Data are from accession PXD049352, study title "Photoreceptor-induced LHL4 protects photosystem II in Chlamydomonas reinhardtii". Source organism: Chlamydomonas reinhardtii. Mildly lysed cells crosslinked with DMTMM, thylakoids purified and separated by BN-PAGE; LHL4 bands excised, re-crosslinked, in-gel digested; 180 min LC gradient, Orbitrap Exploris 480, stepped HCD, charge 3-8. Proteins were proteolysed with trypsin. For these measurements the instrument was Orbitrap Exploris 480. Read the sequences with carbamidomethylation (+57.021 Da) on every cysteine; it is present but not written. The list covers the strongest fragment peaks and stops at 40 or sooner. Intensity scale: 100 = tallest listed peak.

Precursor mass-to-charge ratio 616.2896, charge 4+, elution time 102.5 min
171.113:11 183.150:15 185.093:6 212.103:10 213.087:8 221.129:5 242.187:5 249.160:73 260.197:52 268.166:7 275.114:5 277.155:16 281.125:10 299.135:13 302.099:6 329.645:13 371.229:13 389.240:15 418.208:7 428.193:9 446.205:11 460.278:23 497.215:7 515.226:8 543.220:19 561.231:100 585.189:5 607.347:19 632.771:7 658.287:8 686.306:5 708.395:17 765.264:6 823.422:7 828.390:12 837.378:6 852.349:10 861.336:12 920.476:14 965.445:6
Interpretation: LYPGGSFDPLGLADDPDTFAELK with an aluminium ion in place of three protons (+23.958 Da) (unlocalised)
Conf.: 40%
Peak identities: {"internal LG": 171.113, "internal DP-CO": 185.093, "internal PGG": 212.103, "internal DP": 213.087, "y2-H2O": 242.187, "a2": 249.160, "y2": 260.197, "internal PLG": 268.166, "b2": 277.155, "internal PGGS": 299.135, "internal ADD": 302.099, "y3-H2O": 371.229, "y3": 389.240, "internal PGGSF": 446.205, "y4": 460.278, "internal PGGSFD[Cation:Al]": 585.189, "y5": 607.347, "y6": 708.395, "y7": 823.422, "b8": 861.336, "y8": 920.476}